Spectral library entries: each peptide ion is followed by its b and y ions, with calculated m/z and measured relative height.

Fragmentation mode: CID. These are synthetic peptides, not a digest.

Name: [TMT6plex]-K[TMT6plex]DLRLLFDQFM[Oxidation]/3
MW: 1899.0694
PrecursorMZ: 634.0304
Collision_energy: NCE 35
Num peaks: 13
313.122 89 y2
441.180 36 y3
486.324 54 b4 2+
542.866 18 b5 2+
599.408 54 b6 2+
599.818 36 y9 2+
672.942 89 b7 2+
702.455 107 b2
703.276 54 y5
730.456 999 b8 2+
794.485 910 b9 2+
868.019 785 b10 2+
1198.629 71 y9

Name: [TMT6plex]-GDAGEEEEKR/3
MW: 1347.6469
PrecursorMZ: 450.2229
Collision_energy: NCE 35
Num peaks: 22
152.111 31 y2 2+
175.119 187 y1
216.632 31 y3 2+
281.153 78 y4 2+
287.192 16 b1
303.214 265 y2
345.674 359 y5 2+
402.219 546 b2
410.196 109 y6 2+
432.257 562 y3
438.707 952 y7 2+
473.256 234 b3
474.225 999 y8 2+
530.277 453 b4
531.739 140 y9 2+
561.299 453 y4
587.775 109 b9 2+
659.320 453 b5
690.342 187 y5
788.362 140 b6
917.405 47 b7
1046.448 47 b8

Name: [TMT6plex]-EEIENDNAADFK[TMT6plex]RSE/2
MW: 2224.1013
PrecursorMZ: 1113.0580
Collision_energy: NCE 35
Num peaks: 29
359.213 50 b1
488.255 180 b2
601.339 110 b3
633.836 70 y9 2+
730.382 180 b4
748.451 110 y4
844.425 90 b5
869.434 90 y13 2+
895.520 999 y5
917.965 30 b12 2+
933.955 120 y14 2+
959.452 829 b6
996.015 80 b13 2+
1010.547 110 y6
1039.531 40 b14 2+
1073.495 110 b7
1081.584 90 y7
1144.532 80 b8
1152.621 70 y8
1215.569 80 b9
1266.664 699 y9
1330.596 619 b10
1381.691 60 y10
1477.664 30 b11
1495.734 110 y11
1624.776 50 y12
1737.860 40 y13
1834.922 20 b12
1866.903 20 y14

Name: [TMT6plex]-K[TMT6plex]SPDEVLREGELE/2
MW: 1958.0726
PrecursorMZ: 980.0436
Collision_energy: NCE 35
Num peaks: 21
557.829 70 b6 2+
587.428 250 b1
614.371 60 b7 2+
674.460 120 b2
692.422 110 b8 2+
732.352 60 y6
756.943 200 b9 2+
771.513 30 b3
785.454 140 b10 2+
845.436 50 y7
849.975 909 b11 2+
886.540 999 b4
906.517 450 b12 2+
944.505 230 y8
1015.582 130 b5
1073.547 819 y9
1114.651 80 b6
1188.574 40 y10
1227.735 50 b7
1285.627 190 y11
1372.659 270 y12

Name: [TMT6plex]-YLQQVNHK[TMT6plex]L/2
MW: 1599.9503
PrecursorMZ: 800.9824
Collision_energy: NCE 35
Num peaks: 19
393.234 290 b1
484.298 30 y6 2+
489.360 330 y2
506.318 290 b2
548.327 10 y7 2+
556.806 10 b7 2+
604.869 70 y8 2+
626.419 320 y3
634.376 330 b3
735.435 999 b8 2+
740.462 440 y4
762.435 410 b4
839.530 280 y5
861.503 340 b5
967.589 220 y6
975.546 310 b6
1095.647 270 y7
1112.605 270 b7
1208.731 280 y8

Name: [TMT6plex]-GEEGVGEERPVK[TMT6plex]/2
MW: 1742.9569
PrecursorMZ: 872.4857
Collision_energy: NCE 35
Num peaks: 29
287.192 60 b1
376.276 270 y1
416.234 330 b2
475.344 20 y2
522.306 20 y7 2+
545.277 529 b3
572.397 699 y3
586.791 160 b9 2+
600.351 669 y9 2+
602.298 310 b4
635.317 30 b10 2+
664.872 490 y10 2+
684.852 210 b11 2+
701.367 400 b5
728.498 659 y4
729.393 370 y11 2+
758.388 300 b6
857.541 999 y5
887.431 799 b7
986.583 80 y6
1016.473 500 b8
1043.605 400 y7
1142.673 90 y8
1172.574 320 b9
1199.695 509 y9
1269.627 30 b10
1328.737 140 y10
1368.696 130 b11
1457.780 30 y11

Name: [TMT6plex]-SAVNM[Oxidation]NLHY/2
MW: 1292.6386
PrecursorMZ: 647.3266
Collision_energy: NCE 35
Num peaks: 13
319.140 461 y2
388.239 26 b2
432.224 230 y3
487.308 102 b3
489.229 26 y8 2+
546.267 26 y4
556.790 999 b8 2+
601.351 102 b4
748.386 51 b5
807.345 26 y6
862.429 205 b6
975.513 948 b7
977.451 154 y8